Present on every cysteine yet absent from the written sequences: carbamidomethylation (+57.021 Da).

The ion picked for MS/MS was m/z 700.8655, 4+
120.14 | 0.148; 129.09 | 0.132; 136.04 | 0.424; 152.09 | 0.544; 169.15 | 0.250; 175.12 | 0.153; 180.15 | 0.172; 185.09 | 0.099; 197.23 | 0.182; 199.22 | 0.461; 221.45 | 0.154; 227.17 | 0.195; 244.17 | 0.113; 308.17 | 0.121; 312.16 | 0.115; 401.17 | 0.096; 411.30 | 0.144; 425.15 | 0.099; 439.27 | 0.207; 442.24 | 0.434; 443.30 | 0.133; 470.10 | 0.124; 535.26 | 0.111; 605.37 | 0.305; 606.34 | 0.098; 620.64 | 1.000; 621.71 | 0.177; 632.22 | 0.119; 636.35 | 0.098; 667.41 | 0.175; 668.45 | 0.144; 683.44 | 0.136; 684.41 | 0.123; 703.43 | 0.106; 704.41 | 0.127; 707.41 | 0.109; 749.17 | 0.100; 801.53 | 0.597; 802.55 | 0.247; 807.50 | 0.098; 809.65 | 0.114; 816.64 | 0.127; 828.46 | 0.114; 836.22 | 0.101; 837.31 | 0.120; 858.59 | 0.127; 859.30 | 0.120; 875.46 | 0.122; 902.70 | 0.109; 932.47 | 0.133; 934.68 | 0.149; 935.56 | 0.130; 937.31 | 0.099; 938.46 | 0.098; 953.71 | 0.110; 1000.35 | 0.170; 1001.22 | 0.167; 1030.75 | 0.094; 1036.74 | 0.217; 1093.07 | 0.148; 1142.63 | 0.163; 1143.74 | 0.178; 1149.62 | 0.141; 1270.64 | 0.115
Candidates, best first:
1. IIM(+15.99)EYLDERFPHPPLMPVYPVAR at M+1	90%
PTMs: oxidation on M3; Formula: C131H199N31O33S2; Intensity explained: 44%; Bond coverage: 10 of 22; Protein: Stringent starvation protein A (sspA, P0ACA5); Position in protein: 74-96; Protein's organism: Escherichia coli; Observed mass: 2799.433 Da (M+1 peak)
Fragment ions:
120.14,imm. F
136.04,imm. Y
175.12,y1
199.22,a2
227.17,b2
442.24,y4
443.30,y4 13C
605.37,y5
606.34,y5 13C
620.64,y11^2
636.35,y16^3
703.43,b11-18^2
704.41,y6
801.53,y7
802.55,y7 13C
932.47,y8
934.68,b15^2
953.71,y16^2
1142.63,y10

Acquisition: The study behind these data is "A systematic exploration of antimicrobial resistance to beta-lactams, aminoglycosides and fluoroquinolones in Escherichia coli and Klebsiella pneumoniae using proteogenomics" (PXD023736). Material from Escherichia coli was analysed. Sample conditions: material: cell pellet; medium: Mueller-Hinton II broth; time: overnight culture. Protein digestion was performed with trypsin. Peptides were fragmented with HCD and the spectra were recorded on Orbitrap Fusion Lumos. Low-resolution MS/MS; allow 0.5 m/z on fragment masses.